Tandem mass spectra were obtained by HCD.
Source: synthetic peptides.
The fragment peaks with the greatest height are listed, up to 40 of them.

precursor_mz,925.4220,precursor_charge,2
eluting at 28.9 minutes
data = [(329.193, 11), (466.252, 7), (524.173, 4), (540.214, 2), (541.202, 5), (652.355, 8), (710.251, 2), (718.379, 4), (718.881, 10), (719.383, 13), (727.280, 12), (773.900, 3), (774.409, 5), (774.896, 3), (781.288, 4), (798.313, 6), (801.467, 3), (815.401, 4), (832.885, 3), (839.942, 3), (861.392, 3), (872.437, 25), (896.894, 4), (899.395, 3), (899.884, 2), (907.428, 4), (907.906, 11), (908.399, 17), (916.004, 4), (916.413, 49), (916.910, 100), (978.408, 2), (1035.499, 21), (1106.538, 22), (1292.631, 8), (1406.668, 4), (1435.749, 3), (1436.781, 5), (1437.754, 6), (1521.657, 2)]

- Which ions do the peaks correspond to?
  329.19 is y3+ +GPR, 466.25 is y4+ +H, 652.36 is y6+ +SV, 872.44 is y8+ +GY, 1035.50 is y9+ +Y, 1106.54 is y10+ +A, 1406.67 is y12+ +NW, 832.89 is y15++ +SGN, 861.39 is y16++ +G, 978.41 is b9+, 1521.66 is b14+, 540.21 is b6-H2O+, 541.20 is b6-NH3+, 727.28 is b7-NH3+, 798.31 is b8-NH3+, 916.41 is parent-H2O++, 916.91 is parent-NH3++

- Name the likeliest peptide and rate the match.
  QGSGNNWAYGYSVHGPR [very high]

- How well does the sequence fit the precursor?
  The calculated value is m/z 925.4219, and the resulting error is +0.1 ppm.